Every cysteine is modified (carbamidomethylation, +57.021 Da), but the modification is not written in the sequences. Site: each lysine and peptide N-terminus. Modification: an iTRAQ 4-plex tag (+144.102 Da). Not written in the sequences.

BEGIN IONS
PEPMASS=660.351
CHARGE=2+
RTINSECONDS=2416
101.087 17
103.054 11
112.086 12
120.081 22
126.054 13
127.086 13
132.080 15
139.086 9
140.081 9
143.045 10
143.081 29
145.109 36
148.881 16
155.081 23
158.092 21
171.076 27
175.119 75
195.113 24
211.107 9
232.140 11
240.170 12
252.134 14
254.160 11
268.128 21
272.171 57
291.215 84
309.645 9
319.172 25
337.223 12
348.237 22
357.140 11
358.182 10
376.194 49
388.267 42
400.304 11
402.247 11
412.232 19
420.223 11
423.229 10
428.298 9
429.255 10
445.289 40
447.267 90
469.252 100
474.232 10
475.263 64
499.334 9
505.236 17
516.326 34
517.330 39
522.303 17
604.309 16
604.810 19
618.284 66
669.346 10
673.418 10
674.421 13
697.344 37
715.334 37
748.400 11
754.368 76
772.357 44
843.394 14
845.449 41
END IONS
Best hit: SSGVPPEVFTR
Confidence in the match: 0.90
Modified residues: only the fixed ones; Elemental formula: C56[13C]3H94N15[15N]O18; Explained intensity: 30%; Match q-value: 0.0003; Observed mass: 1318.687 Da; Order not shown by the fragments: P6-E7, F9-T10
Assignments: 112.086 is imm R-NH3; 120.081 is imm F; 145.109 is intact tag; 158.092 is y1-NH3; 175.119 is y1; 232.140 is b1; 319.172 is b2; 358.182 is b3-H2O; 376.194 is b3; 423.229 is y3; 447.267 is a4; 475.263 is b4; 522.303 is y4; 748.400 is y6; 845.449 is y7

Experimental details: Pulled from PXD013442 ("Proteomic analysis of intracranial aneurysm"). The specimen is from Homo sapiens. Sample conditions: material: brain vessel tissue; groups in itraq mix: control and three intracranial aneurysm subgroups (pooled). The proteins underwent trypsin digestion. Fragment spectra were generated by HCD and measured on LTQ Orbitrap.